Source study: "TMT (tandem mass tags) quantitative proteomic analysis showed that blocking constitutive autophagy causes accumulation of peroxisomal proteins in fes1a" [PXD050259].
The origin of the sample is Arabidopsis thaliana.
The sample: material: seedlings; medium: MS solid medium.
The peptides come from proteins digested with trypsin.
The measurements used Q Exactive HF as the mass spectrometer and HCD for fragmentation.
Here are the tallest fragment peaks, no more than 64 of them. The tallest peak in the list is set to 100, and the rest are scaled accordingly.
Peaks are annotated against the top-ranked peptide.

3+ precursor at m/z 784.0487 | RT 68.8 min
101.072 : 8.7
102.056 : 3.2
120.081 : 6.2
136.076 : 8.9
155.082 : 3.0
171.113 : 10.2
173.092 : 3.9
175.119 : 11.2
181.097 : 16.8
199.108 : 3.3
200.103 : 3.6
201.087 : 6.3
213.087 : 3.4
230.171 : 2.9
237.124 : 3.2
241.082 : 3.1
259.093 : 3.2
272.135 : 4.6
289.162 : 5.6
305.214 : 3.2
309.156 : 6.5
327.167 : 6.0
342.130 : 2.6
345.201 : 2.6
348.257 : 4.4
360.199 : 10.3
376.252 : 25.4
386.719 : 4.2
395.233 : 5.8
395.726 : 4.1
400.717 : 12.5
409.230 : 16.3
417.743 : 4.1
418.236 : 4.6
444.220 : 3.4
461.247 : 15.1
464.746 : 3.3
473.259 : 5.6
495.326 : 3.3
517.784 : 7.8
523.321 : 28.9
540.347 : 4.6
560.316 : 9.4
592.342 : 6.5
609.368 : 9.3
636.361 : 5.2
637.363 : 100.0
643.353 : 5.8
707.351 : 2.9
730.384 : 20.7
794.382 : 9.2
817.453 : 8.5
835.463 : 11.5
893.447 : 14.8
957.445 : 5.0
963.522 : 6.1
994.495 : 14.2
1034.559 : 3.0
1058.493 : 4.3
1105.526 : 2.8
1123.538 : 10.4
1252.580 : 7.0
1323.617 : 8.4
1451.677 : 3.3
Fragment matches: 175.119 y(1), 289.162 y(2), 360.199 y(3), 461.247 y(4), 560.316 y(5), 707.351 y(6), 794.382 y(7), 957.445 y(8), 1058.493 y(9), 376.252 b(1), 523.321 b(2), 637.363 b(3), 835.463 b(5), 963.522 b(6), 1034.559 b(7), 272.135 y(2)-NH3, 444.220 y(4)-NH3, 643.353 y(6)-CH4SO, 730.384 y(7)-CH4SO, 893.447 y(8)-CH4SO, 994.495 y(9)-CH4SO, 1123.538 y(10)-CH4SO, 1252.580 y(11)-CH4SO, 1323.617 y(12)-CH4SO, 1451.677 y(13)-CH4SO, 817.453 b(5)-H2O, 348.257 a(1), 495.326 a(2), 609.368 a(3), 155.082 TA-H2O internal, 171.113 PT-CO internal, 173.092 TA internal, 181.097 PT-H2O internal, 199.108 PT internal, 200.103 QA internal, 201.087 AE internal, 241.082 EE-H2O internal, 259.093 EE internal, 309.156 PTQ-H2O internal, 327.167 PTQ internal, 101.072 immonium Q, 102.056 immonium E, 120.081 immonium F, 136.076 immonium Y, 305.214 tag ion
Best match: [TMTpro]-AFNPTQAEETYSM[Oxidation]VTANR
Estimated confidence: 0.99
Elemental formula: C94[13C]7H157N25[15N]2O35S | Calculated mass: 2349.1232 Da | Intensity explained: 82% | Bond coverage: 15 of 17 | Source protein: Photosystem II D2 protein (psbD, P56761) | Residues: 235-252 | Organism: Arabidopsis thaliana | Neutral mass: 2349.124 Da | Stretches of unproven order: P4-T5